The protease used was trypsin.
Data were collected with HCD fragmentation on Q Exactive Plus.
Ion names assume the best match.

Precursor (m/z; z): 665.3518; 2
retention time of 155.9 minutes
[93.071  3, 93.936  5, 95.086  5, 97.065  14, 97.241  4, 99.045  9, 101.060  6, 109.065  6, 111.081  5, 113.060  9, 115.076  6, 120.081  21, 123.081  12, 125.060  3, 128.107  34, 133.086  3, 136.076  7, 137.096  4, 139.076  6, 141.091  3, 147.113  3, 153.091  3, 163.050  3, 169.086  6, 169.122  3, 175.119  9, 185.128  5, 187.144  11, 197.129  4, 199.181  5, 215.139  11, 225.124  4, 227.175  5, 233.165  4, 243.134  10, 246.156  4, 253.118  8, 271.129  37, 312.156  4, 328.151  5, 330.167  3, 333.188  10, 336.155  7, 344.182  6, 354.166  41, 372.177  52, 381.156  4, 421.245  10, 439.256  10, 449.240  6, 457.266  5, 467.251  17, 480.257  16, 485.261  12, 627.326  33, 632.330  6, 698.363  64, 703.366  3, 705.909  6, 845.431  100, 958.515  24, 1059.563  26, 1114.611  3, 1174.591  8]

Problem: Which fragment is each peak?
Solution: {"175.119": "y1", "246.156": "y2", "333.188": "y3", "480.257": "y4", "627.326": "y5", "698.363": "y6", "845.431": "y7", "958.515": "y8", "1059.563": "y9", "1174.591": "y10", "271.129": "b2", "372.177": "b3", "485.261": "b4", "632.330": "b5", "703.366": "b6", "253.118": "b2-H2O", "354.166": "b3-H2O", "467.251": "b4-H2O", "128.107": "a1", "243.134": "a2", "344.182": "a3", "457.266": "a4", "187.144": "int. TL-CO", "197.129": "int. TL-H2O", "215.139": "int. TL", "312.156": "int. DTL-H2O", "330.167": "int. DTL", "120.081": "immonium F"}

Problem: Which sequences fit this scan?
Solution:
  [+42.0106]-LDTLFAFFSAR	very likely

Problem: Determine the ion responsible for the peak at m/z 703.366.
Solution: That peak, m/z 703.366, is b6: the first 6 residues (LDTLFA), charge 1+.

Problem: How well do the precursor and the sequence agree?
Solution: Theory gives m/z 665.3455; the error is then +9.4 ppm.